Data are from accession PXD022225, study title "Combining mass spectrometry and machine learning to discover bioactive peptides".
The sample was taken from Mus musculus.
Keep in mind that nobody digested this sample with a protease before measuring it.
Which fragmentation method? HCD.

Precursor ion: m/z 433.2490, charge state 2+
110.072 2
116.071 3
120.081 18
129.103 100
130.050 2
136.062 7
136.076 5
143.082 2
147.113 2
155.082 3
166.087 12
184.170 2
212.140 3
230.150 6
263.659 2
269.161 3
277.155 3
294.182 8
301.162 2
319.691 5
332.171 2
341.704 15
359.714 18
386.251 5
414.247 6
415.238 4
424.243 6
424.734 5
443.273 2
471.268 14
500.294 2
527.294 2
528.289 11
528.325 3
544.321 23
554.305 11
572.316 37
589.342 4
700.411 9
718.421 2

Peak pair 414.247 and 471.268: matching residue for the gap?
A difference of 57.021 is observed; it matches glycine (G), residue mass 57.021.

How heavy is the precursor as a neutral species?
864.483 Da, i.e. (m/z − 1.00728) × 2.

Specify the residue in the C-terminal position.
Residue: phenylalanine (F).

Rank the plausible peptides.
1. RGSIGTKF 99%

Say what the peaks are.
120.08,immonium F
166.09,y1
277.16,y2-17
294.18,y2
301.16,b3
341.70,b7-18(2+)
386.25,a4
414.25,b4
424.24,precursor-18(2+)
424.73,precursor-17(2+)
443.27,a5
471.27,b5
544.32,a6
554.31,b6-18
572.32,b6
700.41,b7

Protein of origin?
Sterol carrier protein 2 (Scp2, P32020), residues 126 to 133.